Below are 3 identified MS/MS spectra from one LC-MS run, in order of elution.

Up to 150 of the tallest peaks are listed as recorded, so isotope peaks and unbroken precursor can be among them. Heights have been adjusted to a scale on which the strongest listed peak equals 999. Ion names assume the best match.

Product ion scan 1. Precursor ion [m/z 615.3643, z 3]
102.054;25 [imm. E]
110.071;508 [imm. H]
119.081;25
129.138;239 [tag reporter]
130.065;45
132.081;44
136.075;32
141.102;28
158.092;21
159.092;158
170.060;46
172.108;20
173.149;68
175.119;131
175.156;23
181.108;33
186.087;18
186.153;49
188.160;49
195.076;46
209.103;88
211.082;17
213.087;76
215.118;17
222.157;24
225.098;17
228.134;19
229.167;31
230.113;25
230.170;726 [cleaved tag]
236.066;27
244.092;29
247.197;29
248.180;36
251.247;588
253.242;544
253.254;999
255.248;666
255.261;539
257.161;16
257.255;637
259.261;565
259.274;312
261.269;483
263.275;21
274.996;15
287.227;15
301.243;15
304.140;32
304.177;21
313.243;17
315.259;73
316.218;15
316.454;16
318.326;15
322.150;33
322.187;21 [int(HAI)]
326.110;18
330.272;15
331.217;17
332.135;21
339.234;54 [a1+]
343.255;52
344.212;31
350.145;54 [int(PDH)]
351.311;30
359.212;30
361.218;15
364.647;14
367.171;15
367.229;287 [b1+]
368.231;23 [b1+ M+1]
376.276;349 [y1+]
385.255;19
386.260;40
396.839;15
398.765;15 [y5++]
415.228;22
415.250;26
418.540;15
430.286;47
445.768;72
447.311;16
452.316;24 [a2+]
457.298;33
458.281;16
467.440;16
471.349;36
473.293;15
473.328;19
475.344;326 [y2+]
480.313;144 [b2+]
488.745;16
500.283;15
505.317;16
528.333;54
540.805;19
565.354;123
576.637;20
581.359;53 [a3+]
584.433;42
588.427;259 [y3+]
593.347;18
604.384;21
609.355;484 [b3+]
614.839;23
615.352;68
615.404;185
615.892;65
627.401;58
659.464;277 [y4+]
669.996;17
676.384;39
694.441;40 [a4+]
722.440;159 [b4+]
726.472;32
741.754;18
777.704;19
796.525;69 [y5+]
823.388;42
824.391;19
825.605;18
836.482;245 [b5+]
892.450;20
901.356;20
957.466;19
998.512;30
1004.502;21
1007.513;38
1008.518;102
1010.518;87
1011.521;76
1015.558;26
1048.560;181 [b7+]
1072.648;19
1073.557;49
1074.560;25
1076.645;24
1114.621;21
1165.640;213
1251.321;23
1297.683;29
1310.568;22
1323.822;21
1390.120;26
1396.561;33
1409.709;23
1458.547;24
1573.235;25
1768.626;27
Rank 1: [TMT6plex]-HLEINPDHAIVK[TMT6plex] (prob. 99%)
Modified residues: a TMT 6/10/11-plex tag on the N-terminus and a TMT 6/10/11-plex tag on K12; Chemical formula: C78[13C]8H140N20[15N]2O22; Share of listed intensity explained: 32%; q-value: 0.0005

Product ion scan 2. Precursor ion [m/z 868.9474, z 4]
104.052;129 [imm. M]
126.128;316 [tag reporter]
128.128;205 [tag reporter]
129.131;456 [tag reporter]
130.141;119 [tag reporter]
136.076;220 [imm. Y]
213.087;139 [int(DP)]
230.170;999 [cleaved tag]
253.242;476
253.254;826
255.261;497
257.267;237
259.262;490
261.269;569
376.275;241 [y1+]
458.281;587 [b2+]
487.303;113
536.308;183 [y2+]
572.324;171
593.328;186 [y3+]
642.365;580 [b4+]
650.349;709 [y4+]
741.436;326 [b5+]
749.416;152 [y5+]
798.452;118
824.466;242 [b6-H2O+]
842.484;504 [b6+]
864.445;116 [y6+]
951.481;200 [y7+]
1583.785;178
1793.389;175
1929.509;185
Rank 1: [TMT6plex]-IDPSVTMMQVEEK[TMT6plex]PDVTYSDVGGC[Carbamidomethyl]K[TMT6plex] (prob. 90%)
Modified residues: a TMT 6/10/11-plex tag on the N-terminus, a TMT 6/10/11-plex tag on K13, carbamidomethylation on C24 and a TMT 6/10/11-plex tag on K25; Chemical formula: C141[13C]12H249N32[15N]3O49S3; Share of listed intensity explained: 62%; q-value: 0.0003; Species: Mytilus galloprovincialis

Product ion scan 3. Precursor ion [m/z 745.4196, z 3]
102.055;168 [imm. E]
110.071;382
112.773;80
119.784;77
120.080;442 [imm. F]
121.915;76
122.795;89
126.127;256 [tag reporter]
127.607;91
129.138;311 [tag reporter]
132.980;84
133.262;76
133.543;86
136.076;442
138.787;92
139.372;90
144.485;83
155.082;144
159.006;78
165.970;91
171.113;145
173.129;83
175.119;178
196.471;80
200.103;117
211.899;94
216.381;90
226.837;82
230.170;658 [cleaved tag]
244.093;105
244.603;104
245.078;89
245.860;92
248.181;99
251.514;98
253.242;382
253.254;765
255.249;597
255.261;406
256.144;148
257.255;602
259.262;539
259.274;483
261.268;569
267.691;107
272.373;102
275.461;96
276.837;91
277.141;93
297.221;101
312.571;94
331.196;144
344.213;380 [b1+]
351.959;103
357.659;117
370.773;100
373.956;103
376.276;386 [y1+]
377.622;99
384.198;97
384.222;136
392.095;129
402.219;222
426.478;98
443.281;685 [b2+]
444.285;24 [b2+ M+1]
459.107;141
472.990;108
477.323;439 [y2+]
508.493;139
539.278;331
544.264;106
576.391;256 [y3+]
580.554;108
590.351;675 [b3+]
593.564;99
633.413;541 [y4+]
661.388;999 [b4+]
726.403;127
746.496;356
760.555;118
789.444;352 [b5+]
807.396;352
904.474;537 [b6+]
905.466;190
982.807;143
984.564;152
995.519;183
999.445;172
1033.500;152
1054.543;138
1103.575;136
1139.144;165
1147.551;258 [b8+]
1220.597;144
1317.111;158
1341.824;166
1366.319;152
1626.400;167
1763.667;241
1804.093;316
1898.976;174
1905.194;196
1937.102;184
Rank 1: [TMT6plex]-NVFAQDENIDIIGVTK[TMT6plex] (prob. 99%)
Modified residues: a TMT 6/10/11-plex tag on the N-terminus and a TMT 6/10/11-plex tag on K16; Chemical formula: C94[13C]8H166N22[15N]2O31; Share of listed intensity explained: 32%; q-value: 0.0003; Species: Mytilus galloprovincialis

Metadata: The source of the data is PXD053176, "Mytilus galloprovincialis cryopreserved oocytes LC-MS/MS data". Source species: Mytilus galloprovincialis. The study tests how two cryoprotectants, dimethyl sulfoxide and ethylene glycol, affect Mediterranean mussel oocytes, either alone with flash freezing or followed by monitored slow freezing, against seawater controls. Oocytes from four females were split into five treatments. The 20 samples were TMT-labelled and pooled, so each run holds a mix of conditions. Recorded for this sample: material: oocytes; multiplexed conditions: seawater control, DMSO 1.5 M, ethylene glycol 1.5 M, each cryoprotectant with flash freezing or monitored slow freezing; fraction: 4. The proteins had been digested by trypsin. Instrument: LTQ Orbitrap Elite.